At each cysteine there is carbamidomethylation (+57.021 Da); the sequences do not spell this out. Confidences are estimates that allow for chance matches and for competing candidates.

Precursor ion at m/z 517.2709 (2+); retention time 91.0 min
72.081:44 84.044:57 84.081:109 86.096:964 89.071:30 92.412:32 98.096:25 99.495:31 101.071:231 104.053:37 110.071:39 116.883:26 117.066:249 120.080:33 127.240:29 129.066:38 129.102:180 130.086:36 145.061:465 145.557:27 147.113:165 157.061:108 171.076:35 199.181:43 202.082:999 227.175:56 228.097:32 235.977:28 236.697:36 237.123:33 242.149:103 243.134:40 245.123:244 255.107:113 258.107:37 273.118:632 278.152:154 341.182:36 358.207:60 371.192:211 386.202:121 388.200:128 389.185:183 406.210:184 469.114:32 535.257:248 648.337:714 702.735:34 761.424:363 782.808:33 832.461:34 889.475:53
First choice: SGGAILEQMK (confidence 99%)
Mods: none; Molecular formula: C43H76N12O15S; Calculated mass: 1032.5274 Da; Intensity explained: 91%; Bond coverage: 8 of 9; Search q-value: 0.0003; Protein's organism: Helicobacter pylori; Observed mass: 1032.527 Da
Annotated peaks: 84.044 (imm. E-H2O), 84.081 (imm. K-NH3), 86.096 (imm. L/I), 101.071 (imm. Q), 104.053 (imm. M), 117.066 (a_2), 129.066 (internal GA), 129.102 (y_1-H2O), 130.086 (y_1-NH3), 145.061 (b_2), 147.113 (y_1), 199.181 (internal IL-CO), 202.082 (b_3), 227.175 (internal IL), 242.149 (internal GAI), 243.134 (internal LE), 245.123 (a_4), 255.107 (b_4-H2O), 258.107 (internal EQ), 273.118 (b_4), 278.152 (y_2), 358.207 (a_5), 371.192 (internal LEQ), 386.202 (b_5), 388.200 (y_3-H2O), 389.185 (y_3-NH3), 406.210 (y_3), 535.257 (y_4), 648.337 (y_5), 761.424 (y_6), 832.461 (y_7), 889.475 (y_8)

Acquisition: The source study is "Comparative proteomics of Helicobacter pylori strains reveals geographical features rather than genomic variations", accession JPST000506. Experimental condition: organism: Helicobacter pylori. Proteins were subjected to digestion with trypsin.